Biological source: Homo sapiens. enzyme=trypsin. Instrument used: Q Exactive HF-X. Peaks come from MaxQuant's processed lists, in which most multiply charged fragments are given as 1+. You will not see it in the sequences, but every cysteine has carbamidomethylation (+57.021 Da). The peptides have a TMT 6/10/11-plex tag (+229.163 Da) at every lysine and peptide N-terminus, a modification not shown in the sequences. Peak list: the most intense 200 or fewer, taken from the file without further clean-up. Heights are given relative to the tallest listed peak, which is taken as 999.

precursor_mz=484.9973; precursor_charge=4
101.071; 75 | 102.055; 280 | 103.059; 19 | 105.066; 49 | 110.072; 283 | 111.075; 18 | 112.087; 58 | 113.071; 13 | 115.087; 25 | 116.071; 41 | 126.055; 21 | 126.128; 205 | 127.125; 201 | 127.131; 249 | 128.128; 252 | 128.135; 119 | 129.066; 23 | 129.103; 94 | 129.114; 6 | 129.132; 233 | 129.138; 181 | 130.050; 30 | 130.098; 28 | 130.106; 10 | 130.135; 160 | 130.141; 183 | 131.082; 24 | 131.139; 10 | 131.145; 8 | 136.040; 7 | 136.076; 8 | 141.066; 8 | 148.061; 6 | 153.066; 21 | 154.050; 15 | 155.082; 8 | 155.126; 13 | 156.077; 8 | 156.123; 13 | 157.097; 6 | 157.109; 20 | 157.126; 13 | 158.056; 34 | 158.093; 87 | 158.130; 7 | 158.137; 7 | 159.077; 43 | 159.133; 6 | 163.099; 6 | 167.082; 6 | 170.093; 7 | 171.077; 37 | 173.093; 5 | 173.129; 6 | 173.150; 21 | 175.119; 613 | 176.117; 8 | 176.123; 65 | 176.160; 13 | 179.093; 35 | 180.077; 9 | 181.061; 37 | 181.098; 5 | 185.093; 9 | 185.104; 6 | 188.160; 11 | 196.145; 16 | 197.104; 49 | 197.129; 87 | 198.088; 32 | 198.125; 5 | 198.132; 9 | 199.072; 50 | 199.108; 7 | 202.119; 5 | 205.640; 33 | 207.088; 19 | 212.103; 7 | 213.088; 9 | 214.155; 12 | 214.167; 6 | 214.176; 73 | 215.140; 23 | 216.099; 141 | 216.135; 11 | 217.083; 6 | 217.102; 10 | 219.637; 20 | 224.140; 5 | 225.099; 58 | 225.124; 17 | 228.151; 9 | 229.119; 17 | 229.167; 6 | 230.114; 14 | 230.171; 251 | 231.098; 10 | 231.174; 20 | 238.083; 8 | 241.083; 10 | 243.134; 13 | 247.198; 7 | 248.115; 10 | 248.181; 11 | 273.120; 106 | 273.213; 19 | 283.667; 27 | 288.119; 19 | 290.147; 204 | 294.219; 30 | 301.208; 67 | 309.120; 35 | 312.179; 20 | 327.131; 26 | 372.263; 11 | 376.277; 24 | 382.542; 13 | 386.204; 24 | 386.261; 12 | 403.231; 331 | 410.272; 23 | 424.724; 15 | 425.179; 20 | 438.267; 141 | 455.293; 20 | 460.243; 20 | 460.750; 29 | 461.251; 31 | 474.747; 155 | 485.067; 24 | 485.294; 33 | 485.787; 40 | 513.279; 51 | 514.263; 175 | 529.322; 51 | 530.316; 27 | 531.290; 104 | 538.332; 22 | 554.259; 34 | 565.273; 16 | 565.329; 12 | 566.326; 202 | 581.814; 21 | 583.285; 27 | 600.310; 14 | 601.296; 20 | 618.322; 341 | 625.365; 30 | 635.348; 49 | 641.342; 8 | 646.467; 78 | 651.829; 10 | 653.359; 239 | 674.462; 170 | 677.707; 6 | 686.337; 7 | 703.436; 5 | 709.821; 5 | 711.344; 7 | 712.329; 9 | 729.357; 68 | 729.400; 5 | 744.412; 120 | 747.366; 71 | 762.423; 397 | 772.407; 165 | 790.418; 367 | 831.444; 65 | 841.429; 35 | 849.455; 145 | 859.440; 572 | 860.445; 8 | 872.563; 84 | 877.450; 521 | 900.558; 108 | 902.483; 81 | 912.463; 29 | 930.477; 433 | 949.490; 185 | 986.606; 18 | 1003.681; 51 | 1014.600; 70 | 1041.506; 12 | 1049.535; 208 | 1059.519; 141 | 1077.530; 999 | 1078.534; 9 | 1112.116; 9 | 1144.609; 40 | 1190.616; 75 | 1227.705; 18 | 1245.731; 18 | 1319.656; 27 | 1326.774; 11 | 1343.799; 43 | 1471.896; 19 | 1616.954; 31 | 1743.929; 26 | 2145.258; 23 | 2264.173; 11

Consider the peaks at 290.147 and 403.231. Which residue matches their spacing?
With a residue mass of 113.084, leucine or isoleucine (L/I) matches the gap of 113.084.

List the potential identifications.
AHQSHSAEIESQIDR (confidence 99%)

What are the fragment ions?
imm(Q) 101.07
imm(E) 102.06
imm(E) 13C 103.06
imm(H) 110.07
imm(H) 13C 111.08
imm(R-NH3) 112.09
tag reporter 126.13
tag reporter 127.13
tag reporter 127.13
tag reporter 128.13
tag reporter 128.14
imm(R) 129.11
tag reporter 129.13
tag reporter 129.14
tag reporter 130.14
tag reporter 130.14
int(SA-CO) 131.08
tag reporter 131.14
tag reporter 131.15
int(SA-H2O) 141.07
y1-H2O 157.11
y1-NH3 158.09
int(SA) 159.08
y1 175.12
y1 13C 176.12
int(SH-CO) 197.10
int(QS-H2O) 198.09
int(ES-H2O) 199.07
y3++ 202.12
int(SH-H2O) 207.09
int(EI-CO) 215.14
int(QS) 216.10
int(ES) 217.08
int(QS) 13C 217.10
b2++ 219.64
int(SH) 225.10
int(EI-H2O) 225.12
int(ID) 229.12
cleaved tag 230.17
cleaved tag 13C 231.17
int(EI) 243.13
y2-NH3 273.12
a1 273.21
b3++ 283.67
int(SAE) 288.12
y2 290.15
b1 301.21
y3-NH3 386.20
y3 403.23
a2 410.27
int(HSAE) 425.18
b2 438.27
b7++ 474.75
y4-H2O 513.28
y4-NH3 514.26
y4 531.29
a3 538.33
y10-H2O++ 565.27
b3 566.33
y5-H2O 600.31
y5-NH3 601.30
y5 618.32
a4 625.37
b4-H2O 635.35
b4 653.36
y12++ 686.34
y6-H2O 729.36
y6 747.37
a5 762.42
b5-H2O 772.41
b5 790.42
a6 849.46
b6-H2O 859.44
b6-H2O 13C 860.45
b6 877.45
b7-H2O 930.48
a8 1049.54
b8-H2O 1059.52
b8 1077.53
b8 13C 1078.53
b9 1190.62
b10 1319.66

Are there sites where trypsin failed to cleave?
No.

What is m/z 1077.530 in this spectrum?
The m/z 1077.530 peak is b8, meaning the first 8 residues (AHQSHSAE), charge 1+.

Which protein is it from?
Suppressor of IKBKE 1 (SIKE1, Q9BRV8), residues 130 to 144.

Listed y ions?
y1, y2, y3, y4, y5, y6 and y12.